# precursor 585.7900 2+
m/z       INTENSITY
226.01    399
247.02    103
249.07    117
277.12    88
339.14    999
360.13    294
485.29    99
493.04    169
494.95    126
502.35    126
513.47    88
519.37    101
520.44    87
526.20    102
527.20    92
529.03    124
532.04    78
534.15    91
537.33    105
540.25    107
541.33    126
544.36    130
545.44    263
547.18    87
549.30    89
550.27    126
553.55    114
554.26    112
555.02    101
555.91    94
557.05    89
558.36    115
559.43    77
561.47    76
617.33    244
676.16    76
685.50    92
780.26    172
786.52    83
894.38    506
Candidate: LYNYDVVER
Confidence: near certain
Next best: n/a
Mods: none
Molecular formula: C53H79N13O17
Calculated mass: 1169.5717 Da
Bond coverage: 4 of 8
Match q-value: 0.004
Measured neutral mass: 1169.565 Da
Fragment assignments:
m/z 894.38: y7
m/z 617.33: y5
m/z 780.26: y6
m/z 502.35: y4
m/z 249.07: a2
m/z 554.26: b4
m/z 537.33: b4-NH3
m/z 485.29: y4-NH3
m/z 277.12: b2

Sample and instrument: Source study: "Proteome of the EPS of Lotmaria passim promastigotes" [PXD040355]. Conditions of this sample: organism: Lotmaria passim; material: extracellular polymeric substances with extracellular vesicles from promastigotes; time: late-log phase; extract: 100,000 x g ultracentrifugation pellet, in-gel trypsin digest. Protease for the digest: trypsin. Spectra were recorded on LTQ Orbitrap Velos using CID fragmentation. Low-resolution MS/MS; allow 0.5 m/z on fragment masses.